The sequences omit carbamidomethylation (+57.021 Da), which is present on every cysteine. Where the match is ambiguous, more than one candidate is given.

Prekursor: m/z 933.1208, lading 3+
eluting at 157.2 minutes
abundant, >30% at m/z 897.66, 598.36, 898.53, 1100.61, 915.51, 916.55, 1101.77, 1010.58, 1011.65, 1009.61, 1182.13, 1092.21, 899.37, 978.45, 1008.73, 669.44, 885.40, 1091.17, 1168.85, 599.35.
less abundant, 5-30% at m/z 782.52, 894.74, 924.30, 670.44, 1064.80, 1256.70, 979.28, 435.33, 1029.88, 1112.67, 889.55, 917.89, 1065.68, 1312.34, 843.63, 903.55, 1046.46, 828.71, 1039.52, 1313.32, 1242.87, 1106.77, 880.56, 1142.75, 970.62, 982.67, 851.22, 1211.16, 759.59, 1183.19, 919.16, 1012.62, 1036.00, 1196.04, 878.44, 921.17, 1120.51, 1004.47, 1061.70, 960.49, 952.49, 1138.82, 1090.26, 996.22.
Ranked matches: {"FLDKLPEPVEEEDDMLDLAYFLR": 0.90}
Calculated mass: 2796.3568 Da
Mass error: -5.8 ppm
Share of listed intensity explained: 35%
Cleavages seen: 11 of 22
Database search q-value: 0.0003
Neutral mass: 2796.341 Da
Marked peaks: y3 435.33, y4 598.36, y4 iso1 599.35, y5 669.44, y6 782.52, b7 843.63, b15^2+ 894.74, y7 897.66, y16^2+ 978.45, b17^2+ 1008.73, y8 1010.58, b9 1039.52, y18^2+ 1091.17, b19^2+ 1100.61, b20^2+ 1182.13, y10 1256.70, b22^2+ 1312.34

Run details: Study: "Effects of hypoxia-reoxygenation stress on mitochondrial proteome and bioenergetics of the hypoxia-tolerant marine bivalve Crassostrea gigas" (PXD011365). The sample under study is from Magallana gigas. Sample details: material: gill mitochondria; extract: phosphoprotein-enriched mitochondrial proteins. Digestion of the proteins employed trypsin. Fragment ions were generated by CID. The fragment scans are low resolution (about ±0.5 m/z).